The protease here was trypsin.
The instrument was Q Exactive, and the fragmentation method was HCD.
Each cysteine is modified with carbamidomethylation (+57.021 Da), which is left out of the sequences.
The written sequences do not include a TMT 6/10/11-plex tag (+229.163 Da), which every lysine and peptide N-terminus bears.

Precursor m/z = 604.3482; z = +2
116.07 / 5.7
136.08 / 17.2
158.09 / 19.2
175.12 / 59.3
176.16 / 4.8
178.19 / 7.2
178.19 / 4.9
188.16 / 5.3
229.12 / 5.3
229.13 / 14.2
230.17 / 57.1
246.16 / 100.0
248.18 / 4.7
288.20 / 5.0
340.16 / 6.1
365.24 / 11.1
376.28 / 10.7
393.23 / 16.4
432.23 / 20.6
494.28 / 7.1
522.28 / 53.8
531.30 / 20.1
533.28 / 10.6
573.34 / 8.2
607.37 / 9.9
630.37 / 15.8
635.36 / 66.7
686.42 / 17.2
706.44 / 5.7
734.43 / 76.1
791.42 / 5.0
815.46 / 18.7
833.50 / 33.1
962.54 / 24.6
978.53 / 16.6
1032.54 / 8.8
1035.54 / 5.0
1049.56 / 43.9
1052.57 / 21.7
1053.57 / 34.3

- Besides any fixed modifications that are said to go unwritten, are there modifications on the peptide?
  No, there is none to report.

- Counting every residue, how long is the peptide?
  The peptide has 8 residues.

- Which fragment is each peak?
  175.12 → y1+
246.16 → y2+
573.34 → y5+
686.42 → y6+
815.46 → y7+
393.23 → b1+
522.28 → b2+
635.36 → b3+
734.43 → b4+
833.50 → b5+
962.54 → b6+
158.09 → y1-NH3+
229.13 → y2-NH3+
365.24 → a1+
494.28 → a2+
607.37 → a3+
706.44 → a4+
229.12 → int. VE
136.08 → Y immonium
230.17 → intact tag

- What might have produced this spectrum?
  1) YEIVVEAR: confident

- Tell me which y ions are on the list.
  y1, y2, y5, y6 and y7.

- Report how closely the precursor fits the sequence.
  The calculated m/z is 604.3478, so the error is +0.6 ppm.

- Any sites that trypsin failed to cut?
  None were missed.

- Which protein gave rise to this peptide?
  Cadherin-5 (CDH5, P33151), residues 223 to 230.